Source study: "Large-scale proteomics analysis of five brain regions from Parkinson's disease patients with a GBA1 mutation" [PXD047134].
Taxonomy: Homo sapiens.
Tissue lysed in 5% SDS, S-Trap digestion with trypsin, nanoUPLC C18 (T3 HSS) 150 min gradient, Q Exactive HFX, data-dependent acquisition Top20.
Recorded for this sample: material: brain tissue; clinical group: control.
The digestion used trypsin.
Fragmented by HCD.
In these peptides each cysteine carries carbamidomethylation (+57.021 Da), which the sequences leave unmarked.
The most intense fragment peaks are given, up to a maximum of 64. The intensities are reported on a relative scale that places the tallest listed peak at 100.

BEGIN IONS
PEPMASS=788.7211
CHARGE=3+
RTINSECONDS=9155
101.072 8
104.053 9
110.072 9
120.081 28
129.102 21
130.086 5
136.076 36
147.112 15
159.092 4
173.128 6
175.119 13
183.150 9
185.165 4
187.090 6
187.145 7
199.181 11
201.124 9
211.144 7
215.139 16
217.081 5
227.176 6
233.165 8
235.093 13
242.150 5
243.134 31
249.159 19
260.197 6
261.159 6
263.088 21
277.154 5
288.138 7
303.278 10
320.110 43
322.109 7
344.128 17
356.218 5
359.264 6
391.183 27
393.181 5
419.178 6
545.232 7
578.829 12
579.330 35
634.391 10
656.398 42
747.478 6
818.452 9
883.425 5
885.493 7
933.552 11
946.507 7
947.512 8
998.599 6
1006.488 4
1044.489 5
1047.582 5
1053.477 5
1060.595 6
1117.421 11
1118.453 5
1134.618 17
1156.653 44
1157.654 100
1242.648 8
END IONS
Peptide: IYDM(+15.99)DKDGYISNGELFQVLK (90%)
Theoretical neutral mass: 2363.1355 Da
Bond coverage: 9 of 19
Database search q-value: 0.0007
Neutral mass: 2363.141 Da
Order taken from the database: I1-Y2, D3-I10, G13-E14, F16-Q17
Assigned peaks: {"y1": 147.112, "y2": 260.197, "y3": 359.264, "y5": 634.391, "y6": 747.478, "y8": 933.552, "y9": 1047.582, "y10": 1134.618, "y18^2": 1044.489, "b2": 277.154, "y1-H2O": 129.102, "y1-NH3": 130.086, "a2": 249.159, "imm(Q)": 101.072, "imm(M)": 104.053, "imm(F)": 120.081, "imm(Y)": 136.076}
Looks chimeric with: MMGVPLQCSALLVR, charge 2, m/z 787.92; its peaks: y1 175.119, b2 263.088, b3 320.110, b4 419.178, y7 818.452, y8 946.507, y10 1156.653